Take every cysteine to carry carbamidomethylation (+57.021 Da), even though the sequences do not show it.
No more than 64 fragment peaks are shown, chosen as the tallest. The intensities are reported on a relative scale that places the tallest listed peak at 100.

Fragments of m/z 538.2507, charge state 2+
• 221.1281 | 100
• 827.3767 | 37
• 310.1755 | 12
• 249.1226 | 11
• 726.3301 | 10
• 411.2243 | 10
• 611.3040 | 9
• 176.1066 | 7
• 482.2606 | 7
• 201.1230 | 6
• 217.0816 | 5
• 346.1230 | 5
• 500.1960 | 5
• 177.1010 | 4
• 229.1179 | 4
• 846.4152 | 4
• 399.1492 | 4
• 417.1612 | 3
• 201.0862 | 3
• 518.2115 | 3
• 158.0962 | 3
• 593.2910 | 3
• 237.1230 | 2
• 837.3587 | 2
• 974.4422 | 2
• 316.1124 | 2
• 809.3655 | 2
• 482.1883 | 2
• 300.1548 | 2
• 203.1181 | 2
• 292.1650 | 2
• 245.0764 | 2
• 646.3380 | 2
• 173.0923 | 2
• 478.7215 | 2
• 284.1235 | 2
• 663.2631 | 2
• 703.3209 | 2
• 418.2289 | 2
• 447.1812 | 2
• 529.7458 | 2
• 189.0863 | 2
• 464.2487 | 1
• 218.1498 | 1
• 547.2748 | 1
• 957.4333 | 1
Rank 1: TFTDEATYK, probability 99%
Mods: none | Elemental formula: C48H70N10O18 | Error: -0.1 ppm | Matched intensity: 77% | Cleavages seen: 7 of 8 | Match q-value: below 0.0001 | Protein match: Acetyl-coenzyme A synthetase 1 (acsA1, Q9I558)
Fragment ions:
- y2+, 310.1755
- y3+, 411.2243
- y4+, 482.2606
- y5+, 611.3040
- y6+, 726.3301
- y7+, 827.3767
- y8+, 974.4422
- b2+, 249.1226
- y2-H2O+, 292.1650
- y4-H2O+, 464.2487
- y5-H2O+, 593.2910
- y7-H2O+, 809.3655
- y8-H2O++, 478.7215
- a2+, 221.1281
- internal AT, 173.0923
- internal TD-CO, 189.0863
- internal EA, 201.0862
- internal TD, 217.0816
- internal DE, 245.0764
- internal DEA, 316.1124
- internal TDE, 346.1230
- internal TDEA, 417.1612
Likely also present: VEAEVEAEAK (2+), giving y2+ 218.1498, b2+ 229.1179, b3+ 300.1548, y4+ 418.2289, y5+ 547.2748, y6+ 646.3380, y8+ 846.4152

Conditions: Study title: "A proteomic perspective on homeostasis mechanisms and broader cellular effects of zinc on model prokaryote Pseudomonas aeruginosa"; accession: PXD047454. Source species: Pseudomonas aeruginosa PAO1. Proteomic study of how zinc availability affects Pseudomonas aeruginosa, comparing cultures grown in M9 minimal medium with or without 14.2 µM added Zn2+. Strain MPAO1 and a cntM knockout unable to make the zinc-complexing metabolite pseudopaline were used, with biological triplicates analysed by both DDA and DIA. Recorded for this sample: material: cells; medium: M9 minimal medium; time: 16 h (mid-log phase). Protein digestion was performed with trypsin. Spectra were acquired on Q Exactive.